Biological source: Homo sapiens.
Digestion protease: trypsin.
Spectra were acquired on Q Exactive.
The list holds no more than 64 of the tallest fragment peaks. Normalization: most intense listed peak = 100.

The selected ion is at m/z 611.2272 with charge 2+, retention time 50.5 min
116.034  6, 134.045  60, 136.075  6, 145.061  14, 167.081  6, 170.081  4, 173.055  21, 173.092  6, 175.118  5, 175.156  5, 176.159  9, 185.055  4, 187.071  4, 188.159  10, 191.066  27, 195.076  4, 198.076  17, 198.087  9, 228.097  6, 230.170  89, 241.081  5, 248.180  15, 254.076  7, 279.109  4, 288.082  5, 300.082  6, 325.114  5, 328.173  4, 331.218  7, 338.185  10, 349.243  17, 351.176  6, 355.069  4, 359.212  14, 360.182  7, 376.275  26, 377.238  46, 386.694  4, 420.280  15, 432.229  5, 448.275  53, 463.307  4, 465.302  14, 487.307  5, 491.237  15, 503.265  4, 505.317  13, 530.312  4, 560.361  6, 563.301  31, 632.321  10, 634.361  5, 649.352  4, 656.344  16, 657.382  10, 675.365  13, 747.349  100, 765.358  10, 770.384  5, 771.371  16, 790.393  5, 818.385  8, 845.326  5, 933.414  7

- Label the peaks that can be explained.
  134.045 = y1, 191.066 = y2, 377.238 = b1, 448.275 = b2, 563.301 = b3, 845.326 = b5, 116.034 = y1-H2O, 173.055 = y2-H2O, 288.082 = y3-H2O, 632.321 = b4-H3PO4, 747.349 = b5-H3PO4, 818.385 = b6-H3PO4, 933.414 = b7-H3PO4, 349.243 = a1, 420.280 = a2, 187.071 = internal AD, 230.170 = intact tag

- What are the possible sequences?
  - (tmt)-FADS(ph)DADGD, 0.99

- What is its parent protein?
  Semaphorin-4D (SEMA4D, Q92854), residues 854 to 862.

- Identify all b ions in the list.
  b1, b2, b3 and b5.

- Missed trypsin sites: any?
  No missed cleavages.